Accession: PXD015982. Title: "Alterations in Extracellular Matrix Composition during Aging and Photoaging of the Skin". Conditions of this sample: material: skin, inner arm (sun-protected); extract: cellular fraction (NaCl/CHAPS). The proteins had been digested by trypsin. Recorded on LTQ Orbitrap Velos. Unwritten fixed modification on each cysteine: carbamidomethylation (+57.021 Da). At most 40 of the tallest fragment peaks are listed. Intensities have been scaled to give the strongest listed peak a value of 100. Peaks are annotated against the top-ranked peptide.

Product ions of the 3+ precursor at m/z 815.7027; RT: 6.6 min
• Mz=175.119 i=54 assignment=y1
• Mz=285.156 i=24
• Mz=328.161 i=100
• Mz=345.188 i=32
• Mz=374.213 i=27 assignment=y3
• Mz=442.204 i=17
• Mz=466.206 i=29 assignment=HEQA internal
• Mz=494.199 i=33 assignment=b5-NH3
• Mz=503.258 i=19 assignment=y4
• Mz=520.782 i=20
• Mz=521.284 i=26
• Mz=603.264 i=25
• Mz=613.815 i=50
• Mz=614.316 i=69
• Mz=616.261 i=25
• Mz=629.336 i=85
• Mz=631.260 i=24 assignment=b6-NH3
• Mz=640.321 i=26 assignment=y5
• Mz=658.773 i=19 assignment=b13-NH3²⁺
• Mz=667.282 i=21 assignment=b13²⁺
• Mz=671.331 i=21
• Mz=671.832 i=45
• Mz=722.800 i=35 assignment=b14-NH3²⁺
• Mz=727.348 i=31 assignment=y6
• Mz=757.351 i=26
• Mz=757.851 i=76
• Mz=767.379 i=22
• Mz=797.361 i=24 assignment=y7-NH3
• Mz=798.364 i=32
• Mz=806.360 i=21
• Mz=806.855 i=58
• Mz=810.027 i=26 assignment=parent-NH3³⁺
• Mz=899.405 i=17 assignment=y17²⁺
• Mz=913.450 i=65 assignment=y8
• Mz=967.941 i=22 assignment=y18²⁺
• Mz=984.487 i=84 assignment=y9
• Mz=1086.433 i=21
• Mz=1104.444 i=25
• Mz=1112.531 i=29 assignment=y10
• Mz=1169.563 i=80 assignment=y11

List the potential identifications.
QSGTHHTESSSHGQAVSSHEQAR - almost certain, 99%

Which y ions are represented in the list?
y1, y3, y4, y5, y6, y8, y9, y10, y11, y17 and y18.

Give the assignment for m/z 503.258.
Peak at m/z 503.258, assigned y4: the last 4 residues (EQAR), charge 1+.